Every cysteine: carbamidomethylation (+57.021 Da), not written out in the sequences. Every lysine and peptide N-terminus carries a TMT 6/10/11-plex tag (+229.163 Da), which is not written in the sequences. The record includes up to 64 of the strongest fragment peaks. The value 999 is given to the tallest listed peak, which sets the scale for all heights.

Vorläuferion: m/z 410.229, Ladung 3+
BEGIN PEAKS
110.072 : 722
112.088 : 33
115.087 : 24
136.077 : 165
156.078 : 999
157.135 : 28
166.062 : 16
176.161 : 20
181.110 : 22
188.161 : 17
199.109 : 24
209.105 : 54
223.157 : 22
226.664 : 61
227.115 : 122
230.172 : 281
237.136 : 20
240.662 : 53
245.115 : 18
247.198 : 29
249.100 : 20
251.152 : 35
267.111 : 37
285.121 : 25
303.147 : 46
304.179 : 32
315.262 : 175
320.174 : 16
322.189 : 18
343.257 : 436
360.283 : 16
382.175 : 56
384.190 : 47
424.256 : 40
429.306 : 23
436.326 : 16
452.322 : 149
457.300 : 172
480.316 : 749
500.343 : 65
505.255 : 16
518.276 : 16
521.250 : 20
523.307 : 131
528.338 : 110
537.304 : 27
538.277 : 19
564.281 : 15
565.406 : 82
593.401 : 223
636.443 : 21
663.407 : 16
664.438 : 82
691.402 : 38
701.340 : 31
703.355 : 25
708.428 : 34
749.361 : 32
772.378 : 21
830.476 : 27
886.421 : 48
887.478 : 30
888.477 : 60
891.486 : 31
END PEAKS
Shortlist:
1) INAYRPEH - 0.99
PTMs: only the fixed ones
Calculated mass: 1227.6563 Da
Cleavages seen: 7 of 7
Species: Desulfitobacterium hafniense
Measured neutral mass: 1227.665 Da
Cleavage: one end was not made by the enzyme
Stretches of unproven order: none
Identified fragments:
y1 156.08
immonium H 110.07
b1 343.26
cleaved tag 230.17
a1 315.26
b2 457.30
immonium Y 136.08
b3 528.34
a3 500.34
y3 382.18
y7 886.42
b5 2+ 424.26
b4 691.40
y2-H2O 267.11
immonium R-NH3 112.09
y5 701.34
b5-NH3 830.48
b7 2+ 537.30
y2 285.12
a2 429.31
y6 772.38
y4-NH3 521.25
y4 538.28
internal NAYR 505.26
internal YR 320.17
a4 663.41

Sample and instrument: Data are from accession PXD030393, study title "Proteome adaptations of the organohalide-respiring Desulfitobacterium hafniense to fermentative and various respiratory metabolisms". Organism(s): Desulfitobacterium hafniense DCB-2. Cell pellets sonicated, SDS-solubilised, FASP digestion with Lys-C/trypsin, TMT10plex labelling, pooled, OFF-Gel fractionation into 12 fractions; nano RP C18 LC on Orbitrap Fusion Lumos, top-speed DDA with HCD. The proteins were cleaved with trypsin. MS/MS on Orbitrap Fusion Lumos, fragmentation by HCD.